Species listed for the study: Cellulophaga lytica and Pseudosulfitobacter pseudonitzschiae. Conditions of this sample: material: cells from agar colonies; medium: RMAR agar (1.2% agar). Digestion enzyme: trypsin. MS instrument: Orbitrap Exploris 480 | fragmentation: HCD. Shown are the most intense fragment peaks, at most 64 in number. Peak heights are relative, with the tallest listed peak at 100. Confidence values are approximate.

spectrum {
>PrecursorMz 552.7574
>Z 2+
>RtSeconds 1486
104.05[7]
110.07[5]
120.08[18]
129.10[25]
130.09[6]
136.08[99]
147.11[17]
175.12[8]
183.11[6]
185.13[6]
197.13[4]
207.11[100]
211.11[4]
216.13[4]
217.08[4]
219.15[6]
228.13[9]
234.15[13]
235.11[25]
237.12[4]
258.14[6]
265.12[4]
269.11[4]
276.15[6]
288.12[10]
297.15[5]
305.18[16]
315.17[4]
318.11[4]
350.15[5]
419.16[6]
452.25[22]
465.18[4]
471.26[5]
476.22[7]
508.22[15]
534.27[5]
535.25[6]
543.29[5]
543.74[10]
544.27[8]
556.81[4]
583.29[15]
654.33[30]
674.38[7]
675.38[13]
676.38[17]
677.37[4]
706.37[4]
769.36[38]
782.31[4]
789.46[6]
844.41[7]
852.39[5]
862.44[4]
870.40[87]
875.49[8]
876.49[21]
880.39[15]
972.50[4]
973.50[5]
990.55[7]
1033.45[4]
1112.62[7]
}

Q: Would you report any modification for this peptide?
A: Nope.

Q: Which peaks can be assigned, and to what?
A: 147.11 is y1; 234.15 is y2; 305.18 is y3; 452.25 is y4; 583.29 is y5; 654.33 is y6; 769.36 is y7; 870.40 is y8; 235.11 is b2; 129.10 is y1-H2O; 130.09 is y1-NH3; 216.13 is y2-H2O; 852.39 is y8-H2O; 207.11 is a2; 217.08 is internal TD; 237.12 is internal YT-CO; 265.12 is internal YT; 288.12 is internal TDA; 318.11 is internal DAM; 350.15 is internal AMF; 419.16 is internal TDAM; 465.18 is internal DAMF; 104.05 is immonium M; 120.08 is immonium F; 136.08 is immonium Y

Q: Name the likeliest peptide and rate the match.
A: {"AYTDAMFASK": "firm"}

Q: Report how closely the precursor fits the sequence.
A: We calculate m/z 552.7551, so the error is +4.1 ppm.

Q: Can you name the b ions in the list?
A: b2.